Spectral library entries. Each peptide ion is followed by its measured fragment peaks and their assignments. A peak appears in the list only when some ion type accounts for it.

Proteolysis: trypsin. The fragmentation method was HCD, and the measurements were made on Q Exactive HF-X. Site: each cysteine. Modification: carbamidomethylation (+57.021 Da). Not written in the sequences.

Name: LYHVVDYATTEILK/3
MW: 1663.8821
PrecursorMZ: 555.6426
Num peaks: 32
110.073 26 imm H
129.104 25 y(1)-H2O
130.088 18 y(1)-NH3
136.078 100 imm Y
147.115 30 y(1)
187.146 7 y(3) 2+
199.183 34 int(IL-CO)
209.142 7 int(HV-CO)
215.142 21 int(EI-CO)
227.179 10 int(IL)
231.101 8 int(TE)
237.138 14 int(HV)
243.137 16 int(EI)
249.163 12 a(2)
260.200 24 y(2)
314.138 7 int(TTE-H2O)
332.150 14 int(TTE)
344.186 8 int(TEI)
373.286 9 y(3)
414.219 32 b(3)
445.236 12 int(TTEI)
451.237 17 int(HVVD)
502.330 16 y(4)
513.288 20 b(4)
603.380 29 y(5)
612.356 10 b(5)
704.428 71 y(6)
727.387 39 b(6)
757.456 14 y(7)-H2O
775.469 20 y(7)
890.451 24 b(7)
961.497 8 b(8)
Match confidence: 99%